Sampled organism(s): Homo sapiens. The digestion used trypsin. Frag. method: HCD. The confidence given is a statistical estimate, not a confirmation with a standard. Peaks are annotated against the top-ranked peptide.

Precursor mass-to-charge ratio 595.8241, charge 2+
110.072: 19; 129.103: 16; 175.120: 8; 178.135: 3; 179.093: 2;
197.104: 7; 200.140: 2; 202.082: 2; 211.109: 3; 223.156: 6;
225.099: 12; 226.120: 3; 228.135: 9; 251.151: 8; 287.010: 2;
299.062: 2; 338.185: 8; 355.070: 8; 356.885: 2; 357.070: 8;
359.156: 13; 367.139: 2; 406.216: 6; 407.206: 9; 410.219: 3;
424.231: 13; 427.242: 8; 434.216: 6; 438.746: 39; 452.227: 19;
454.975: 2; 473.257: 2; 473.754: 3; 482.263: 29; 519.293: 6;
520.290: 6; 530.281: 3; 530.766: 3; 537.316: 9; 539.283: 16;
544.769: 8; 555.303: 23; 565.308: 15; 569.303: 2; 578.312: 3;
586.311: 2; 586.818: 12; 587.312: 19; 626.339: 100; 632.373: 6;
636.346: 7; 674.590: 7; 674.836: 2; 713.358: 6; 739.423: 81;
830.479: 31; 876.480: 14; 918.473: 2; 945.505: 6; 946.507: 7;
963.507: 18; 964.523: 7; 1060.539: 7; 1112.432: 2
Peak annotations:
y1 175.120
y5 626.339
y6 739.423
y7 876.480
y7++ 438.746
y8 963.507
y8++ 482.263
b2 228.135
b4 452.227
b5 565.308
y8-H2O 945.505
y8-H2O++ 473.257
y8-NH3++ 473.754
b2-NH3 211.109
b4-H2O 434.216
a2 200.140
a4 424.231
a5 537.316
p-H2O++ 586.818
p-NH3++ 587.312
int. SH-CO 197.104
int. HL-CO 223.156
int. SH 225.099
int. HL 251.151
int. SHL 338.185
imm(H) 110.072
y8-H2O 13C 946.507
Best match: [Acetyl]-GKSHLSVHQR
Probability correct: 99%
Other possibilities: none found
Modified residues: acetylation on the N-terminus; Molecular formula: C50H83N19O15; Calculated mass: 1189.6316 Da; Error: +1.7 ppm; Backbone bonds with an ion: 5 of 9; Protein's organism: Homo sapiens; Order not fixed by the main ion series: G1-K2, S6-Q9